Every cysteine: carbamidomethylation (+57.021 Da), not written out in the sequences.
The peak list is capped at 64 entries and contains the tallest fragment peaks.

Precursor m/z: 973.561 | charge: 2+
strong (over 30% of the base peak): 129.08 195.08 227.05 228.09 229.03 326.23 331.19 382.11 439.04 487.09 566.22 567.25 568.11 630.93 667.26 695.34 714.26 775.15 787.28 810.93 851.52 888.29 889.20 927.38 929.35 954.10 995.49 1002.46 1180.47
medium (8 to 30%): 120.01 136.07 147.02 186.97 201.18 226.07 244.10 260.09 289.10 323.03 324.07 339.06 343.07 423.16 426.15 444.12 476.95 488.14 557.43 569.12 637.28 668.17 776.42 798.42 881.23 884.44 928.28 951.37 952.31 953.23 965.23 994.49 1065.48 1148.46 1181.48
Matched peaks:
y1+	147.02
y2+	260.09
y3+	331.19
y4+	444.12
y5+	557.43
y7+	798.42
y9+	994.49
y11+	1180.47
y16++	851.52
b3+	382.11
b4+	439.04
b5+	568.11
b6+	667.26
b8+	881.23
b11+	1148.46
b13++	695.34
y1-H2O+	129.08
y4-H2O+	426.15
b2-H2O+	227.05
b5+ isotope	569.12
b6+ isotope	668.17
y11+ isotope	1181.48
Leading candidate: IMHGEVVDAPVLQILAIK (confidence 99%)
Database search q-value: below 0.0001 | Protein match: Replication protein A 70 kDa DNA-binding subunit (RPA1, Q24492) | Residues: 14-31 | Taxon: Drosophila melanogaster | Neutral mass: 1945.107 Da | Stretches of unproven order: I1-M2, P10-V11, L12-Q13

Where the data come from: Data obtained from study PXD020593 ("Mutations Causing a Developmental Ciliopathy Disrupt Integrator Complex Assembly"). The study covers Drosophila melanogaster and Homo sapiens. Conditions of this sample: strain: S2. The protease here was trypsin. The instrument in this experiment was Orbitrap Fusion. Expect fragment mass errors of up to 0.5 m/z.